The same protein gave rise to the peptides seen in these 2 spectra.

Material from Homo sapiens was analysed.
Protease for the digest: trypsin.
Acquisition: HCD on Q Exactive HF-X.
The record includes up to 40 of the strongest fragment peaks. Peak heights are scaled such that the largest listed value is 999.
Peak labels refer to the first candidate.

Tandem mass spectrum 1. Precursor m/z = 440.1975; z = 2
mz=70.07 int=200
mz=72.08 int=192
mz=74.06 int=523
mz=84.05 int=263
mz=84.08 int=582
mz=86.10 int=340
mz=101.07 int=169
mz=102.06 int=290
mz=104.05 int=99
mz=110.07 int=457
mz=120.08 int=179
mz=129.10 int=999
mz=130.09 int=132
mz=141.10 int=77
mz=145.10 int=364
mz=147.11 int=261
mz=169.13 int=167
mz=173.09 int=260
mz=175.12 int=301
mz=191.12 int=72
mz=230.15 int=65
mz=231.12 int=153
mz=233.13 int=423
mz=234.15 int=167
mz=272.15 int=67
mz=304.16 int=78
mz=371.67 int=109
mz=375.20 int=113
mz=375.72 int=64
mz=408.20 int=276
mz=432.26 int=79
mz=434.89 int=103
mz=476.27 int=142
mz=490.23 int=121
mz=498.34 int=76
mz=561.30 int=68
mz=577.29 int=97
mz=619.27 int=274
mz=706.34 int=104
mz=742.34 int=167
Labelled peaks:
175.12,y1
304.16,y2
375.20,y3
490.23,y4
619.27,y5
233.13,a2
408.20,parent-CH4SO++
84.05,E-H2O immonium
86.10,L/I immonium
102.06,E immonium
104.05,M immonium
Leading candidate: M(ox)IEDAER, probability 0.99

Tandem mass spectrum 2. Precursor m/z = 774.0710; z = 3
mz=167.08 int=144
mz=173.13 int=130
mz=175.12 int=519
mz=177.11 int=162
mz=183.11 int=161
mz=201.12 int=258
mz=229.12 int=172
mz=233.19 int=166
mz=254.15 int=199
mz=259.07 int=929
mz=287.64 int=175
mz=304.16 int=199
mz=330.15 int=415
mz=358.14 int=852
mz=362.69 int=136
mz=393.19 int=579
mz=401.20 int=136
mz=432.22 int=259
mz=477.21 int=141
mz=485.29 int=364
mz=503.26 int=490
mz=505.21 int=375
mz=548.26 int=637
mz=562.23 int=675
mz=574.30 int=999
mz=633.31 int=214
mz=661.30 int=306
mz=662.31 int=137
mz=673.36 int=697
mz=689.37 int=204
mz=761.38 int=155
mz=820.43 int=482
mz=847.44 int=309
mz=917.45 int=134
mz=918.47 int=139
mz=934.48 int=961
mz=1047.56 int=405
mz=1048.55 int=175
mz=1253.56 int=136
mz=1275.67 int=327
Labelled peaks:
175.12,y1
304.16,y2
432.22,y3
503.26,y4
574.30,y5
673.36,y6
820.43,y7
934.48,y8
1047.56,y9
1275.67,y11
259.07,b2
358.14,b3
505.21,b4
562.23,b5
661.30,b6
917.45,y8-NH3
330.15,a3
477.21,a4
633.31,a6
173.13,internal VT-CO
183.11,internal VT-H2O
201.12,internal VT
229.12,internal ID
401.20,internal TAID
Leading candidate: (pyro)-QM(ox)VFGVVTAIDLLNFVAAQER, probability 0.99

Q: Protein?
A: Cystathionine beta-synthase (CBS, P35520).

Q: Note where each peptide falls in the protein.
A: MIEDAER (126-132), QMVFGVVTAIDLLNFVAAQER (528-548).

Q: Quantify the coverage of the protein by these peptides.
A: Coverage: 28 of 551 residues, 5%.